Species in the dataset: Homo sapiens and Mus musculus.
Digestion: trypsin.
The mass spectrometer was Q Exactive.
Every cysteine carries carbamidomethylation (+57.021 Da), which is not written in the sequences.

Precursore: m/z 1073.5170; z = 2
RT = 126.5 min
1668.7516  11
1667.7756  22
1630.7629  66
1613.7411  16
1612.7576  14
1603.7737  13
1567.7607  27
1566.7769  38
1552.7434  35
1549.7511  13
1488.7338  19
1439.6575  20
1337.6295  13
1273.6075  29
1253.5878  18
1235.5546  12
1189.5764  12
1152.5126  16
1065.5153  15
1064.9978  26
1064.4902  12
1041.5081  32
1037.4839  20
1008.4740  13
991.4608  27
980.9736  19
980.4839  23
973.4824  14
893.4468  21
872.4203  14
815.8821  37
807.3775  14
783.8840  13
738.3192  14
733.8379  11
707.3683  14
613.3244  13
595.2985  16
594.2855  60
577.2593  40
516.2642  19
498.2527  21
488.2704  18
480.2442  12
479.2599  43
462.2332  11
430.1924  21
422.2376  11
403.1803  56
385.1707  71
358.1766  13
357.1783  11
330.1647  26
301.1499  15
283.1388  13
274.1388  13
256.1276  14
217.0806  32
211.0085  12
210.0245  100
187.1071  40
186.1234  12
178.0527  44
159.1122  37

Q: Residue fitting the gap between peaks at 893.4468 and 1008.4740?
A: A difference of 115.0272 is observed; it matches aspartate (D), residue mass 115.0269.

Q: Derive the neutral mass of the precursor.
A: First m/z − 1.00728, then × 2: 2145.019 Da.

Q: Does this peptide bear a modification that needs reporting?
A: Yes, it has oxidation on M8.

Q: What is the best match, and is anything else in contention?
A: SVSELPIM(ox)HQDWLNGKEF [98%]

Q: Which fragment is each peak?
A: b4-H2O 385.1707; y13 1630.7629; y5 594.2855; b4 403.1803; y5-NH3 577.2593; b2 187.1071; y13(2+) 815.8821; a2 159.1122; b13 1552.7434; SE internal 217.0806; prec-CH4SO(2+) 1041.5081; SEL internal 330.1647; prec-NH3(2+) 1064.9978; y7 893.4468; b5-H2O 498.2527; b12 1439.6575; b13-CH4SO 1488.7338; b5 516.2642; a5 488.2704; b11 1253.5878; y13-NH3 1613.7411; y13-NH3(2+) 807.3775; y6 707.3683; y14(2+) 872.4203; PIM(ox)HQD internal 738.3192; b3-H2O 256.1276; y13-H2O 1612.7576; y8 1008.4740; b3 274.1388; y13-CH4SO(2+) 783.8840; PIM(ox) internal 358.1766; b11-CH4SO 1189.5764; y4 480.2442; GK internal 186.1234; y4-H2O 462.2332

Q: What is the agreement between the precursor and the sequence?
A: The calculated m/z comes out at 1073.5173, for an error of -0.3 ppm.

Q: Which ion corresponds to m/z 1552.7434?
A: m/z: 1552.7434 | Ion: b13 | Description: the first 13 residues (SVSELPIMHQDWL), charge 1+

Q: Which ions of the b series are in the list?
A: b2, b3, b4, b5, b11, b12 and b13.

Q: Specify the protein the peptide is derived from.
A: Ig gamma-1 chain C region, membrane-bound form (Ighg1, P01869, Mus musculus), residues 179 to 196 (other genes whose proteins hold it: 4).